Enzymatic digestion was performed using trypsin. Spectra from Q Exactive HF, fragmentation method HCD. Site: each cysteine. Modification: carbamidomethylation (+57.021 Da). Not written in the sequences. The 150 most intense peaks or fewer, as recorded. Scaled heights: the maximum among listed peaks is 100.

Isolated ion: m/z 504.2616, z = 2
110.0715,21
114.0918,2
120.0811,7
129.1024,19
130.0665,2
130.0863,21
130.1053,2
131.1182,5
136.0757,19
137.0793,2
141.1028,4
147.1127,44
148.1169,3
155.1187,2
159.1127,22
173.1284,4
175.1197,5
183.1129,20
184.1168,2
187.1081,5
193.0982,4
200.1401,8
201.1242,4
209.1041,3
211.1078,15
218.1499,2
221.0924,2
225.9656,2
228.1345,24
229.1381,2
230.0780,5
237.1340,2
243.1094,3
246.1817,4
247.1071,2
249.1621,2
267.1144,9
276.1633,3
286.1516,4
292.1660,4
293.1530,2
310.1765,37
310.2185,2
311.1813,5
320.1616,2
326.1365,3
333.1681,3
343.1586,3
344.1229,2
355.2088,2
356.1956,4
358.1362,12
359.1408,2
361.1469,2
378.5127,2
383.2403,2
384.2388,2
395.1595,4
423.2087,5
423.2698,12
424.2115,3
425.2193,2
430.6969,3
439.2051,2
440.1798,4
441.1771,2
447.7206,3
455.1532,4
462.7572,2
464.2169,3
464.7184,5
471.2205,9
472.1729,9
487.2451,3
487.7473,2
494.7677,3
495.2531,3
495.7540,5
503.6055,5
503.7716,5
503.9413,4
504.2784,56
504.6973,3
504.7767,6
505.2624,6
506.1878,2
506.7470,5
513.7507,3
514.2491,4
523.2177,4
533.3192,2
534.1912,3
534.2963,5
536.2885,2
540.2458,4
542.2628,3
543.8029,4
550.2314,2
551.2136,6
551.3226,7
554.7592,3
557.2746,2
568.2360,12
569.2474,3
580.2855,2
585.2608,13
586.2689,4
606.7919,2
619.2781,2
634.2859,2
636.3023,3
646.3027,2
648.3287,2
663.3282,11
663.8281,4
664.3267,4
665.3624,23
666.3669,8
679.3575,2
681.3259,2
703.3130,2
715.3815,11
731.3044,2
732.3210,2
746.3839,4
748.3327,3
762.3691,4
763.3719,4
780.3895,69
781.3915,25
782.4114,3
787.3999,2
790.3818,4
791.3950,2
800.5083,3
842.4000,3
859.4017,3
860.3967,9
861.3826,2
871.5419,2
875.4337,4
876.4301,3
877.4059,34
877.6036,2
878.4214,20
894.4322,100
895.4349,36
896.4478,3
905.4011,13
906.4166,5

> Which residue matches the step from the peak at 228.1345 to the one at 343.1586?
Observed difference: 115.0241. Matching residue: aspartate (D). Residue mass: 115.0269.

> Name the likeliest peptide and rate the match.
* LNDNQLYK | 0.99

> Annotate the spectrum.
y1-H2O	129.1024
y1-NH3	130.0863
y1-H2O 13C	130.1053
immonium Y	136.0757
immonium Y 13C	137.0793
y1	147.1127
y1 13C	148.1169
a2	200.1401
b2-NH3	211.1078
b2	228.1345
b2 13C	229.1381
ND internal	230.0780
NQ internal	243.1094
y4(2+)	276.1633
y2-H2O	292.1660
y2-NH3	293.1530
y2	310.1765
y2 13C	311.1813
b3-NH3	326.1365
b3	343.1586
NDN internal	344.1229
NQL internal	356.1956
DNQ internal	358.1362
DNQ internal 13C	359.1408
y7-NH3(2+)	439.2051
b4-NH3	440.1798
y7(2+)	447.7206
DNQL internal	471.2205
p-H2O(2+)	495.2531
p-NH3(2+)	495.7540
y4-NH3	534.2963
y4	551.3226
b5-NH3	568.2360
b5	585.2608
b5 13C	586.2689
y5	665.3624
y5 13C	666.3669
b6-NH3	681.3259
y6	780.3895
y6 13C	781.3915
y7-NH3	877.4059
y7	894.4322
y7 13C	895.4349

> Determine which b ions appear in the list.
b2, b3 and b5.

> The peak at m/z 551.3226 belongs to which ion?
The signal at m/z 551.3226 corresponds to y4, namely the last 4 residues (QLYK), charge 1+.